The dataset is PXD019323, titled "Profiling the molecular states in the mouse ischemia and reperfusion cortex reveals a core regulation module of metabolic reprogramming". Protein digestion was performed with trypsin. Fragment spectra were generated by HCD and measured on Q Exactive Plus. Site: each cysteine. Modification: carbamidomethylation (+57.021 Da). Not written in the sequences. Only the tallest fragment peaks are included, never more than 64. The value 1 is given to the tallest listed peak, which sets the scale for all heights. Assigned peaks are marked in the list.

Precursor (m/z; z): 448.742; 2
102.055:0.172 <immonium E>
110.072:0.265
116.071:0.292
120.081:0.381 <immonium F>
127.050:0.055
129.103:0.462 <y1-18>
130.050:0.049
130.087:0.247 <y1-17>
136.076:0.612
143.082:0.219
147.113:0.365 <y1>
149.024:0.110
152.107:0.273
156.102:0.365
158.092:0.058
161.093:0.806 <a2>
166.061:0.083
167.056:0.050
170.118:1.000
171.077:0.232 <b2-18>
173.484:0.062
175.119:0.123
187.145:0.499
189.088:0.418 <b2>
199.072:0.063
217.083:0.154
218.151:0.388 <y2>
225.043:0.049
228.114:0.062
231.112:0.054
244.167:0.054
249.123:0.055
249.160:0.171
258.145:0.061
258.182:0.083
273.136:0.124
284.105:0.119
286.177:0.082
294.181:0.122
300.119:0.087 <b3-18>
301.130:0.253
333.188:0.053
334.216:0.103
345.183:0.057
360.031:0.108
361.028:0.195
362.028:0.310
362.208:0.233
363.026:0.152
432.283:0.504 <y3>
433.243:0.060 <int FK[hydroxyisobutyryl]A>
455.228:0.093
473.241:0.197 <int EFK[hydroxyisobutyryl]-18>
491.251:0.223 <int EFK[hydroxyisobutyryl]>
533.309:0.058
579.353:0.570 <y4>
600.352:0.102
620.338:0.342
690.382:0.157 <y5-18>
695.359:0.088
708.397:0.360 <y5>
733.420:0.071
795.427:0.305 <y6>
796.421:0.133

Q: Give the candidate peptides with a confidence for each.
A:
#1 TSEFK[hydroxyisobutyryl]AK | 90%

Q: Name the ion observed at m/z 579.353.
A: m/z 579.353: y4, the last 4 residues (FKAK), charge 1+.

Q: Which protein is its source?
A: Tetratricopeptide repeat protein 7B (Ttc7b, E9Q6P5), residues 465 to 471.